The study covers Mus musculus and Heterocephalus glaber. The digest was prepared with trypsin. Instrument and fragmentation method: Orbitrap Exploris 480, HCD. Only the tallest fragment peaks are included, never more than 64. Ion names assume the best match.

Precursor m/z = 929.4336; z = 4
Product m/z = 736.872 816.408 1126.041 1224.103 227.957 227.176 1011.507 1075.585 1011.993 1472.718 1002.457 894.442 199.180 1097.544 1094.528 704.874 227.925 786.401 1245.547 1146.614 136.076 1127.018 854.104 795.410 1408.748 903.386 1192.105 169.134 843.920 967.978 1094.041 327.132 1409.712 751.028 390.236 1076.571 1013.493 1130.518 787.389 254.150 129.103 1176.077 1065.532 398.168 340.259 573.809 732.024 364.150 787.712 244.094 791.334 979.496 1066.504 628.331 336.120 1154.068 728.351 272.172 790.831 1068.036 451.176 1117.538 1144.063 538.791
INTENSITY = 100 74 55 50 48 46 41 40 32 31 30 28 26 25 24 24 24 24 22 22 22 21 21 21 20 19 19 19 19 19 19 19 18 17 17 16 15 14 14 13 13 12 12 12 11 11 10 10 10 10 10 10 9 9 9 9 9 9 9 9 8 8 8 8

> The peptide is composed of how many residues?
The peptide is 32 residues long.

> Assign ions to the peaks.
{"272.17": "y2", "1075.59": "y9", "1146.61": "y10", "573.81": "y10^2+", "1472.72": "y13", "736.87": "y13^2+", "786.40": "y14^2+", "843.92": "y15^2+", "894.44": "y16^2+", "967.98": "y17^2+", "1068.04": "y19^2+", "1154.07": "y21^2+", "628.33": "b5", "903.39": "b7", "1002.46": "b8", "1130.52": "b9", "1245.55": "b10", "790.83": "b13^2+", "704.87": "y13-64^2+", "728.35": "y13-17^2+", "327.13": "int. PND", "336.12": "int. DYG", "364.15": "int. FTD", "398.17": "int. PNDA", "136.08": "imm(Y)", "791.33": "b13^2+ isotope"}

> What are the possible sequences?
1. LKEQEC[Carbamidomethyl]DVQDYGDLSFTDVPNDAPFGIM[Oxidation]KNPR, 99%

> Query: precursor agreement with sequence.
The error is +2.0 ppm relative to the theoretical m/z of 929.4317.

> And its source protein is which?
Arginase (ARG1, A0A0P6JN26, Heterocephalus glaber), residues 40 to 71; it is shared, with other genes numbering 1.